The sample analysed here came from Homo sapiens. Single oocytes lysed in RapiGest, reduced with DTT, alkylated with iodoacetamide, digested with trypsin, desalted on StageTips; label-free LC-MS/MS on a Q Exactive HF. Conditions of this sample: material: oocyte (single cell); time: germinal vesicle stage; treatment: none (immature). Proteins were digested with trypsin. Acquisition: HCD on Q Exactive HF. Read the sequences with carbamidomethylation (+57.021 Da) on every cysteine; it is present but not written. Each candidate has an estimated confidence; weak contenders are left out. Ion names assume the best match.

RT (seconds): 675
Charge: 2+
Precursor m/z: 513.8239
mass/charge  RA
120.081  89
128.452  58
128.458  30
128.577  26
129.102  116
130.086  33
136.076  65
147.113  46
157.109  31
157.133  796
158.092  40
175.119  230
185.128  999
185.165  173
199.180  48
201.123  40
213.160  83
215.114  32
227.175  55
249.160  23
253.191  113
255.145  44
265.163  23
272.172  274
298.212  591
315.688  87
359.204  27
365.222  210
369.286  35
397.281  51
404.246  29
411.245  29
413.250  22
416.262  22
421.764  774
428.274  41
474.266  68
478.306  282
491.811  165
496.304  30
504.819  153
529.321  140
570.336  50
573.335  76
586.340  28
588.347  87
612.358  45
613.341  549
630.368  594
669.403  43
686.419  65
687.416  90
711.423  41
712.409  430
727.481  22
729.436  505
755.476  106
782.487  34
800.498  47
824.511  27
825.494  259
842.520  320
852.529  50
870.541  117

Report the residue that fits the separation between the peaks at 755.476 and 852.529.
They sit 97.053 apart, and that matches proline (P) (residue mass 97.053).

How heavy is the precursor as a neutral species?
First m/z − 1.00728, then × 2: 1025.633 Da.

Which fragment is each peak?
175.119 -> y_1 +R, 272.172 -> y_2 +P, 428.274 -> y_3 +R, 529.321 -> y_4 +T, 265.163 -> y_4(2+), 630.368 -> y_5 +T, 315.688 -> y_5(2+), 729.436 -> y_6 +V, 365.222 -> y_6(2+), 842.520 -> y_7 +L, 421.764 -> y_7(2+), 478.306 -> y_8(2+) +L, 185.128 -> b_2 +AL, 298.212 -> b_3 +L, 397.281 -> b_4 +V, 755.476 -> b_7 +TTR, 852.529 -> b_8 +P, 157.109 -> y_1-18, 158.092 -> y_1-17, 255.145 -> y_2-17, 411.245 -> y_3-17, 612.358 -> y_5-18, 613.341 -> y_5-17, 711.423 -> y_6-18, 712.409 -> y_6-17, 824.511 -> y_7-18, 825.494 -> y_7-17, 413.250 -> y_7-17(2+), 157.133 -> a_2, 369.286 -> a_4, 727.481 -> a_7, 504.819 -> parent-18(2+), 185.165 -> internal-LV-28, 199.180 -> internal-LL-28, 201.123 -> internal-VT, 213.160 -> internal-LV, 227.175 -> internal-LL, 359.204 -> internal-TTR

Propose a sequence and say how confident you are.
ALLVTTRPR
ID confidence: near certain

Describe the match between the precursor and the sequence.
A theoretical m/z of 513.8246 puts the error at -1.3 ppm.

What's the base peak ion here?
Assignment for m/z 185.128: b_2, i.e. the first 2 residues (AL), charge 1+.

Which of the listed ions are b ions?
b2, b3, b4, b7 and b8.

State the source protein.
NACHT, LRR and PYD domains-containing protein 2 (NLRP2, Q9NX02), residues 331 to 339 (other genes whose proteins hold it: 1).